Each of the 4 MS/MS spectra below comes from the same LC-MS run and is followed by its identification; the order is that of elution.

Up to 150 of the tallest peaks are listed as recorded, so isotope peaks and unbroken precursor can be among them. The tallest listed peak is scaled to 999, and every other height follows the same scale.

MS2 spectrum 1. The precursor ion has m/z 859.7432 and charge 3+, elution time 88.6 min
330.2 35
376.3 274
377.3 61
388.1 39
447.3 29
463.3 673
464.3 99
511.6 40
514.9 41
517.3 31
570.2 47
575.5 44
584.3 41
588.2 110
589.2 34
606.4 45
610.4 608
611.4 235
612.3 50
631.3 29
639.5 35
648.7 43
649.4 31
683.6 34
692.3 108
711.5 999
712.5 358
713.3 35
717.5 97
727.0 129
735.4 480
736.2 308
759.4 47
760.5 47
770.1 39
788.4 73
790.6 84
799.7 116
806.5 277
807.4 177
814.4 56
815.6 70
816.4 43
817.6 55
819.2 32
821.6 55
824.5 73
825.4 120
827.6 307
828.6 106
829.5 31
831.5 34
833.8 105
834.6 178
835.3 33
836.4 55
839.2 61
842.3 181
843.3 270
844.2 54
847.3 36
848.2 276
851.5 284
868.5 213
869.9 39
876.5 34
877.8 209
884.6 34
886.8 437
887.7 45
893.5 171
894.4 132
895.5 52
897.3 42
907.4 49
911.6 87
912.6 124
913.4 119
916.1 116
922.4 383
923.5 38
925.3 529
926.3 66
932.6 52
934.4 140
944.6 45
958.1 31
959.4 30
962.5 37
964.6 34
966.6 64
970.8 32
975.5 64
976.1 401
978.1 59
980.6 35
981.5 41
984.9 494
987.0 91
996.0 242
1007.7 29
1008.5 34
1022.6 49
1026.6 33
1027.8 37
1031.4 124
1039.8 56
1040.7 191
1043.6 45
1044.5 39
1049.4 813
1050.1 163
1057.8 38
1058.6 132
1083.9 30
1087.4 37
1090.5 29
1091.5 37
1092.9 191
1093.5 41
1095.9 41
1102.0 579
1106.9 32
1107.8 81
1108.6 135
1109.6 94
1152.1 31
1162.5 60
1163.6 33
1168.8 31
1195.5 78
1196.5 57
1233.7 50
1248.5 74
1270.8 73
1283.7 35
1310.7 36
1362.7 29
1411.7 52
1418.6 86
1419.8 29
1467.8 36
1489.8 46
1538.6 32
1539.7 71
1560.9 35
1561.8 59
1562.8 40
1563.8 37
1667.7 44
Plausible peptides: {"EEEEAFASSQSSQGAQSLTFSK(tmt)": "99%"}
Cleavages seen: 15 of 21
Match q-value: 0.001
Organism: Homo sapiens
Residues whose order the peaks leave open: Q10-S11, S12-A15
Peak identities:
376.3: y1
463.3: y2
610.4: y3
711.5: y4
824.5: y5
911.6: y6
692.3: y11++
799.7: y13++
843.3: y14++
886.8: y15++
922.4: y16++
996.0: y17++
1031.4: y18++
388.1: b3
517.3: b4
588.2: b5
735.4: b6
806.5: b7
893.5: b8
1195.5: b11
1538.6: b15
833.8: b16++
934.4: b18++
984.9: b19++
790.6: y13-H2O++
570.2: b5-H2O
788.4: b7-H2O
1090.5: b10-H2O
1091.5: b10-NH3
868.5: b17-H2O++
377.3: y1 isotope
464.3: y2 isotope
589.2: b5 isotope
611.4: y3 isotope
712.5: y4 isotope
807.4: b7 isotope
1196.5: b11 isotope

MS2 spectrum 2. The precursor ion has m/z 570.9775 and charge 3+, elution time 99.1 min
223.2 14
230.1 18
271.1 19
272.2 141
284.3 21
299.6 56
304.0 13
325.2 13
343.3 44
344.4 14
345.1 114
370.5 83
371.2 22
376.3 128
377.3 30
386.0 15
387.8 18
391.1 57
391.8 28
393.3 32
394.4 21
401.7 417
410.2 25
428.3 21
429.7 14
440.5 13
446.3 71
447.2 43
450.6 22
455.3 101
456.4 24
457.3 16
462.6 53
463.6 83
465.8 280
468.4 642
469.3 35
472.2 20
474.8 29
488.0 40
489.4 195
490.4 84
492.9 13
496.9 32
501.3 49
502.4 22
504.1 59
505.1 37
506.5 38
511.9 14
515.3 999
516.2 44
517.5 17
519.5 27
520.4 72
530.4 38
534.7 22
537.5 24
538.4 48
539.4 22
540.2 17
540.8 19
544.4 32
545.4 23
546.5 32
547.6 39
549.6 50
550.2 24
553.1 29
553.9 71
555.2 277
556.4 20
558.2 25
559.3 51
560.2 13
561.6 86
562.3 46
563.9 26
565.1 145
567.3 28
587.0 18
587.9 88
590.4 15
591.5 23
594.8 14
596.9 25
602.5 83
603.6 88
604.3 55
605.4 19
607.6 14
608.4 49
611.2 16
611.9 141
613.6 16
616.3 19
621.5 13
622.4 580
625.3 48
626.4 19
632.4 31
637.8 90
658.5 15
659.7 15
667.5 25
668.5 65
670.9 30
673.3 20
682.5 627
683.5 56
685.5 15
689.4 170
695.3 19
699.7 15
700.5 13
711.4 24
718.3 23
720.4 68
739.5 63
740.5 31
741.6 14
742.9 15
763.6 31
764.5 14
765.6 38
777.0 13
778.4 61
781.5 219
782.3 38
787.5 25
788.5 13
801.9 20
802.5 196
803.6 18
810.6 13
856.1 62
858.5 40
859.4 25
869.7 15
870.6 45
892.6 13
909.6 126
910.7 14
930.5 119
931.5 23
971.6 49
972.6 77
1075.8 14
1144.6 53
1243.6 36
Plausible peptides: {"(tmt)-AGNC(cam)GLQVDVPVPR": "99%"}
Cleavages seen: 8 of 13
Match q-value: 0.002
Organism: Homo sapiens
Residues whose order the peaks leave open: A1-C4, P11-V12, P13-R14
Peak identities:
272.2: y2
468.4: y4
567.3: y5
682.5: y6
781.5: y7
909.6: y8
632.4: b4
689.4: b5
802.5: b6
401.7: b6++
930.5: b7
465.8: b7++
515.3: b8++
1144.6: b9
1243.6: b10
622.4: b10++
455.3: y8++ or b3-NH3
565.1: parent-H2O+++
469.3: y4 isotope
683.5: y6 isotope
782.3: y7 isotope
803.6: b6 isotope
910.7: y8 isotope
931.5: b7 isotope

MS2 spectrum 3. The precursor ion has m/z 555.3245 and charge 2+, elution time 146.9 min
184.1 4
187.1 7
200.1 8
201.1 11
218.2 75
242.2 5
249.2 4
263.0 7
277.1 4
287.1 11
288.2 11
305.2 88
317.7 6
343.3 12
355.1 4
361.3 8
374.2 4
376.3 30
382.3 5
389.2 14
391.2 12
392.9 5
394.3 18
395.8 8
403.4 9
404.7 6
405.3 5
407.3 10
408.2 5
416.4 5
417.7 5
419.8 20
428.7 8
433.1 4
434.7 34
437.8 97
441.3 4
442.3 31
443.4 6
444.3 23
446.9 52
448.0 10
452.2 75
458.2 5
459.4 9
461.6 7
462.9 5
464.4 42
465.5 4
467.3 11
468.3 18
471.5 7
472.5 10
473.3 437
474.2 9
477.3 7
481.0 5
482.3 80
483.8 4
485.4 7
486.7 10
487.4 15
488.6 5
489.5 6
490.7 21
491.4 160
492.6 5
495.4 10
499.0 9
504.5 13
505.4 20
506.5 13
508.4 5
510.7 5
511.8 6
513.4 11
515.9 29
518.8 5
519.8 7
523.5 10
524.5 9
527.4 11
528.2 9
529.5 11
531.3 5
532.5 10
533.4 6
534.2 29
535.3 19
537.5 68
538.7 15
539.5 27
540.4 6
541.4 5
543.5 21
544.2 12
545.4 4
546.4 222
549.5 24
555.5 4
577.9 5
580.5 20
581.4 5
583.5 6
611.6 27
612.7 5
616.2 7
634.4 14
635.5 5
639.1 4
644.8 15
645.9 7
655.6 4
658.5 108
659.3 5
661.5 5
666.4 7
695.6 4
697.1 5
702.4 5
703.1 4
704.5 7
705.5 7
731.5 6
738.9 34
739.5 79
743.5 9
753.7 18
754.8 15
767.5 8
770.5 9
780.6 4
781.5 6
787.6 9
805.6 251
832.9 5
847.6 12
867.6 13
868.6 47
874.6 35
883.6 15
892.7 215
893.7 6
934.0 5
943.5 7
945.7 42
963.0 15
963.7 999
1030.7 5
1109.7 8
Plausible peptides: {"(tmt)-LTLTFSAQ": "99%"}
Cleavages seen: 5 of 7
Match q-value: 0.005
Organism: Homo sapiens
Residues whose order the peaks leave open: L1-T2, L3-T4
Peak identities:
218.2: y2
305.2: y3
452.2: y4
444.3: b2
658.5: b4
805.6: b5
892.7: b6
963.7: b7
539.5: b3-H2O
874.6: b6-H2O
945.7: b7-H2O
546.4: parent-H2O++
540.4: b3-H2O isotope
659.3: b4 isotope
893.7: b6 isotope

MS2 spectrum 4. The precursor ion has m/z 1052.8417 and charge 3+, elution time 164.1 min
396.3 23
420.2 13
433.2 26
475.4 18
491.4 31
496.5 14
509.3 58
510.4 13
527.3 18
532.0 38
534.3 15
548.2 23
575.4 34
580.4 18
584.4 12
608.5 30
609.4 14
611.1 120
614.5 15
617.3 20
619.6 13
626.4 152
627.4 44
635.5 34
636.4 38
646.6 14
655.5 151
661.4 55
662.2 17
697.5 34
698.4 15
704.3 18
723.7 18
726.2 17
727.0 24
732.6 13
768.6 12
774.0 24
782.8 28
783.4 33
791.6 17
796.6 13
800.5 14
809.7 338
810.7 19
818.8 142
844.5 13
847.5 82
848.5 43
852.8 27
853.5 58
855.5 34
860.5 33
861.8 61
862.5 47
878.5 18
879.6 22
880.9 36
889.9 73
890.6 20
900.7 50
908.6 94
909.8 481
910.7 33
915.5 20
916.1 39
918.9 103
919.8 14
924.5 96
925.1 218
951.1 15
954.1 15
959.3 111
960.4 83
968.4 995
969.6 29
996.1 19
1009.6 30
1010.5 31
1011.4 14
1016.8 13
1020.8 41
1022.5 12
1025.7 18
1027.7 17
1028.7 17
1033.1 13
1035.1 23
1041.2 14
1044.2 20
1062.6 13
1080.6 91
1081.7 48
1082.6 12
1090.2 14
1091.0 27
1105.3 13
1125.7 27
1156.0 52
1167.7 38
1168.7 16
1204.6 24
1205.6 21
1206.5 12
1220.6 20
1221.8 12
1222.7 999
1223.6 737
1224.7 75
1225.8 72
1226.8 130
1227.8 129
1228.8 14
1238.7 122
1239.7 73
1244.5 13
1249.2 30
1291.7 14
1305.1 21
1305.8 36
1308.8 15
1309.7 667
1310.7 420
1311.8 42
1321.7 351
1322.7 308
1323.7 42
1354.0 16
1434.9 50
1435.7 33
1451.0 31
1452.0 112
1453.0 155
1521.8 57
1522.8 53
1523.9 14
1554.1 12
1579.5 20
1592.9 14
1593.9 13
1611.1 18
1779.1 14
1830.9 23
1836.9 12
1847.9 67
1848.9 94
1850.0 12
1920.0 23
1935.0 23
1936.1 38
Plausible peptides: {"(tmt)-ASSC(cam)SSVTASAAPGTASLVPDYWIDGSNR": "99%"}
Cleavages seen: 15 of 28
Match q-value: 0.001
Organism: Homo sapiens
Residues whose order the peaks leave open: A1-C4, S5-V7, P13-A16, S17-L18, P20-D21, G26-R29
Peak identities:
433.2: y4
548.2: y5
661.4: y6
847.5: y7
1010.5: y8
1222.7: y10
1321.7: y11
1521.8: y13
1847.9: y17
924.5: y17++
635.5: b4
908.6: b7
1009.6: b8
1080.6: b9
1167.7: b10
1238.7: b11
1309.7: b12
655.5: b12++
818.8: b16++
918.9: b18++
1935.0: b19
968.4: b19++
1204.6: y10-H2O
1830.9: y17-NH3
774.0: b15-H2O++
809.7: b16-H2O++
909.8: b18-H2O++
959.3: b19-H2O++
662.2: y6 isotope
848.5: y7 isotope
1011.4: y8 isotope
1081.7: b9 isotope
1168.7: b10 isotope
1223.6: y10 isotope
1310.7: b12 isotope
1322.7: y11 isotope
1522.8: y13 isotope
1848.9: y17 isotope

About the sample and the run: Species of origin: Homo sapiens. Sample details: run type: fraction series; strain: Jurkat; material: cells; health: T-cell acute lymphoblastic leukemia cell line; time: 4 hours; tmt channels: vehicle (DMSO) x3, ALV1 1 µM, ALV2 1 µM; fraction: 12. Cleavage enzyme: trypsin. Spectra from Orbitrap Fusion Lumos, fragmentation method CID. Fragment tolerance: 0.5 m/z.